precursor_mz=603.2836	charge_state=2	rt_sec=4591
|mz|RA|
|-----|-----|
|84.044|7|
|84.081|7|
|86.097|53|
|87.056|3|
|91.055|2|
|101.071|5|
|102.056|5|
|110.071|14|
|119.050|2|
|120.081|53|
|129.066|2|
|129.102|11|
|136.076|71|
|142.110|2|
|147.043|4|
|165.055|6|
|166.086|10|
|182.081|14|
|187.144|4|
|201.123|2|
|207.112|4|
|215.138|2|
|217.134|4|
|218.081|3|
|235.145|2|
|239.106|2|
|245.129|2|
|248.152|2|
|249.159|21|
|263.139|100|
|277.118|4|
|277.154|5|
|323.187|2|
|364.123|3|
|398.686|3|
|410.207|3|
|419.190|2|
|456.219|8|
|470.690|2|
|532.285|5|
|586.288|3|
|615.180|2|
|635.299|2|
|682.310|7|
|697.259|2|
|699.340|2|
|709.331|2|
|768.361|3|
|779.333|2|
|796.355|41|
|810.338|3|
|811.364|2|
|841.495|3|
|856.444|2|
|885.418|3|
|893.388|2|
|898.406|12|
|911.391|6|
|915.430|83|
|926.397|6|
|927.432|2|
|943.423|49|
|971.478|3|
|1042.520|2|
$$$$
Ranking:
  SPRDPENFPF, probability 0.99
Mods: none
Molecular formula: C55H76N14O17
Theoretical neutral mass: 1204.5513 Da
Error: +1.1 ppm
Share of listed intensity explained: 55%
Bond coverage: 5 of 9
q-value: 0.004
Protein match: Ras-related protein Rab-7a (RAB7A, P51149)
Protein positions: 111-120
Fragment assignments: 166.086 y(1); 263.139 y(2); 410.207 y(3); 456.219 b(4); 682.310 b(6); 796.355 b(7); 398.686 b(7)^2; 943.423 b(8); 245.129 y(2)-H2O; 779.333 b(7)-NH3; 926.397 b(8)-NH3; 768.361 a(7); 915.430 a(8); 84.044 imm. E-H2O; 87.056 imm. N; 102.056 imm. E; 120.081 imm. F

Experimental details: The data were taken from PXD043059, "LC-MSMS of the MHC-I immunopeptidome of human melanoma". Sample origin: Homo sapiens. Tissue or cell lysis in CHAPS buffer, MHC I immunoprecipitation with W6/32 antibody beads, acid elution, C18 stage-tip peptide isolation; nanoLC-MS/MS on Orbitrap (Q Exactive HF / HF-X), positive mode, data-dependent acquisition. The peptides under study were measured in the absence of a protease digestion step.